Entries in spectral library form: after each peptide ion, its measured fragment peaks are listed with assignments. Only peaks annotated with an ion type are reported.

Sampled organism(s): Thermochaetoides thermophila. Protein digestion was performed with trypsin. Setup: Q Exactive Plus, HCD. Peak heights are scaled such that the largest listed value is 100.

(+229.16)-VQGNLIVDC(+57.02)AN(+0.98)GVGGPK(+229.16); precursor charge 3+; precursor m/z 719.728
- 133.0427 ... 6.0 immonium C(cam)
- 204.0791 ... 1.7 int(C(+57.02)A-CO)
- 215.1017 ... 2.3 int(VD)
- 230.1696 ... 9.5 tag ion
- 232.0739 ... 2.6 int(C(+57.02)A)
- 237.1670 ... 3.9 y2^2
- 248.0694 ... 1.8 int(DC(+57.02)-CO)
- 276.0642 ... 6.0 int(DC(+57.02))
- 328.1860 ... 1.9 int(IVD)
- 329.2369 ... 4.1 b1
- 347.1007 ... 3.3 int(DC(+57.02)A)
- 375.1321 ... 3.1 int(VDC(+57.02))
- 376.2744 ... 6.7 y1
- 404.1219 ... 2.0 int(C(+57.02)AN(+0.98)G)
- 457.2978 ... 4.5 b2
- 473.3271 ... 29.3 y2
- 514.3165 ... 2.7 b3
- 530.3488 ... 24.4 y3
- 587.3702 ... 100.0 y4
- 600.3654 ... 1.7 a4
- 628.3601 ... 35.2 b4
- 686.4397 ... 15.0 y5
- 713.4492 ... 9.0 a5
- 741.4447 ... 81.6 b5
- 826.5366 ... 5.2 a6
- 837.5007 ... 2.0 b6-NH3
- 841.4606 ... 2.9 y7-NH3
- 854.5281 ... 72.8 b6
- 858.4866 ... 33.1 y7
- 929.5233 ... 11.2 y8
- 953.5966 ... 29.7 b7
- 1068.6237 ... 24.8 b8
- 1089.5510 ... 3.7 y9
- 1186.5682 ... 2.4 y10-H2O
- 1204.5790 ... 7.0 y10
- 1228.6527 ... 5.3 b9
- 1271.6948 ... 1.9 a10
- 1299.6855 ... 4.4 b10
- 1303.6443 ... 2.9 y11
- 1471.7394 ... 1.7 b12
Confidence: 90%

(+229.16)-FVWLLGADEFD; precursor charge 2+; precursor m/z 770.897
- 120.0804 ... 81.0 immonium F
- 230.1689 ... 36.3 tag ion
- 244.0916 ... 11.7 int(GAD)
- 281.1122 ... 29.6 y2
- 357.1754 ... 9.2 int(LGAD)
- 377.2374 ... 12.9 b1
- 476.3054 ... 34.5 b2
- 662.3830 ... 60.1 b3
- 775.4675 ... 100.0 b4
- 888.5521 ... 40.5 b5
- 945.5712 ... 35.5 b6
- 1016.6080 ... 9.5 b7
- 1131.6298 ... 29.4 b8
- 1260.6737 ... 14.3 b9
Confidence: 99%

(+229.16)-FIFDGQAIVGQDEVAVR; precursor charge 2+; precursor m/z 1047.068
- 112.0861 ... 4.4 immonium R-NH3
- 120.0799 ... 6.6 immonium F
- 158.0911 ... 4.8 y1-NH3
- 175.1184 ... 33.1 y1
- 230.1695 ... 80.1 tag ion
- 301.1126 ... 4.3 int(DGQ)
- 345.2230 ... 9.5 y3
- 349.2430 ... 21.9 a1
- 377.2372 ... 70.3 b1
- 444.2909 ... 17.1 y4
- 462.3261 ... 13.3 a2
- 490.3214 ... 45.3 b2
- 573.3337 ... 50.4 y5
- 609.3950 ... 5.3 a3
- 637.3888 ... 19.3 b3
- 671.3361 ... 6.0 y6-NH3
- 688.3636 ... 4.4 y6
- 752.4159 ... 89.3 b4
- 809.4416 ... 13.2 b5
- 873.4401 ... 31.4 y8
- 909.4984 ... 6.6 a6
- 937.4948 ... 28.2 b6
- 972.5075 ... 25.5 y9
- 1008.5341 ... 40.0 b7
- 1038.0549 ... 11.2 precursor-H2O^2
- 1038.5529 ... 31.2 precursor-NH3^2
- 1085.5933 ... 18.5 y10
- 1121.6167 ... 36.2 b8
- 1156.6281 ... 26.0 y11
- 1220.6860 ... 25.0 b9
- 1267.6709 ... 4.5 y12-NH3
- 1284.6914 ... 7.8 y12
- 1341.7081 ... 100.0 y13
- 1456.7341 ... 20.3 y14
- 1520.7932 ... 12.4 b12
- 1586.7886 ... 4.2 y15-NH3
- 1603.7999 ... 31.8 y15
- 1716.8761 ... 14.7 y16
Confidence: 99%

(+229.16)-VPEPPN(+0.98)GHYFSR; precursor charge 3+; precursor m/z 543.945
- 110.0710 ... 22.3 immonium H
- 120.0805 ... 8.2 immonium F
- 136.0751 ... 6.3 immonium Y
- 175.1187 ... 8.8 y1
- 195.0866 ... 3.3 int(GH)
- 230.1694 ... 28.2 tag ion
- 301.2424 ... 8.1 a1
- 310.1390 ... 6.3 int(PPN(+0.98))
- 329.2376 ... 49.4 b1
- 355.1740 ... 5.8 y5^2
- 383.6842 ... 11.7 y6^2
- 409.2178 ... 8.9 y3
- 426.2891 ... 2.8 b2
- 441.1971 ... 4.9 y7^2
- 489.7242 ... 12.3 y8^2
- 527.3387 ... 13.9 a3
- 529.2453 ... 3.0 y9-H2O^2
- 537.9418 ... 4.5 precursor-H2O^3
- 538.2484 ... 19.7 y9^2
- 555.3325 ... 100.0 b3
- 572.2817 ... 21.5 y4
- 652.3851 ... 2.7 b4
- 709.3418 ... 5.2 y5
- 766.3618 ... 29.8 y6
- 864.3652 ... 4.2 y7-NH3
- 881.3880 ... 37.4 y7
- 921.4845 ... 5.0 b7
- 960.4250 ... 6.8 y8-H2O
- 978.4406 ... 40.3 y8
Confidence: 99%